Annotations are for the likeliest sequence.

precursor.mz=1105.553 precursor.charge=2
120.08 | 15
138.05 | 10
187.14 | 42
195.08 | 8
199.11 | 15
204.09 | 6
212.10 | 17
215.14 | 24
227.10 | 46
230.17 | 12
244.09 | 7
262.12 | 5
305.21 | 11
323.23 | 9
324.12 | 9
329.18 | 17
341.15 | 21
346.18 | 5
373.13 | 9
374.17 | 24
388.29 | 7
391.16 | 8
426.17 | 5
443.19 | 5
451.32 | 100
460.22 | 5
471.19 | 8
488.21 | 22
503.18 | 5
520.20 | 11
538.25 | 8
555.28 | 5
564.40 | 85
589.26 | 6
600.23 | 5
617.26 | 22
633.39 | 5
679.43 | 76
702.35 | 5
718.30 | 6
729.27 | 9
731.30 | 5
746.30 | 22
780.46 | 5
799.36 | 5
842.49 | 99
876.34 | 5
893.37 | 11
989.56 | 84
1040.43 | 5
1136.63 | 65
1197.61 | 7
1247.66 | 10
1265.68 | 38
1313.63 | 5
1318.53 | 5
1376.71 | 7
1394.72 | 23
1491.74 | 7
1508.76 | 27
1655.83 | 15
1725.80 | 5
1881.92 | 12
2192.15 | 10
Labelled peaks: 451.32 = y1 | 564.40 = y2 | 679.43 = y3 | 842.49 = y4 | 989.56 = y5 | 1136.63 = y6 | 1265.68 = y7 | 1394.72 = y8 | 1508.76 = y9 | 1655.83 = y10 | 1881.92 = y12 | 215.14 = b2 | 329.18 = b3 | 555.28 = b5 | 702.35 = b6 | 1247.66 = y7-18 | 1376.71 = y8-18 | 1491.74 = y9-17 | 538.25 = b5-17 | 799.36 = b7-17 | 187.14 = a2 | 199.11 = internal-PE-28 | 212.10 = internal-NP | 227.10 = internal-PE | 244.09 = internal-NE | 262.12 = internal-FN | 341.15 = internal-NPE | 373.13 = internal-NEE | 374.17 = internal-PEF | 391.16 = internal-EFN | 426.17 = internal-FYD | 488.21 = internal-NPEF | 520.20 = internal-EFNE | 617.26 = internal-PEFNE | 746.30 = internal-PEFNEE | 120.08 = imm F | 305.21 = intact tag
Call: TLNPEFNEEFFYDIK(tmtpro)
Confidence: 99%
Alternatives: nothing close
Modified residues: a TMTpro tag on K15
Elemental formula: C98[13C]7H149N19[15N]2O31
Calculated monoisotopic mass: 2209.0904 Da
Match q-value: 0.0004
Protein match: Rabphilin-3A (Rph3a, P47709)
Location: 602-616
Residues the ladder does not order: T1-L2, P4-E5

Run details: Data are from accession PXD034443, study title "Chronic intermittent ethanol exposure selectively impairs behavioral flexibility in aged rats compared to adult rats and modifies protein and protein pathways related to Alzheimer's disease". This one is from Rattus norvegicus. Sample conditions: material: hippocampus; time: young adult (8 weeks old at start); tmt mix: ethanol gavage and water gavage rats; fraction: 15. The protease here was trypsin. Acquisition instrument: Q Exactive HF.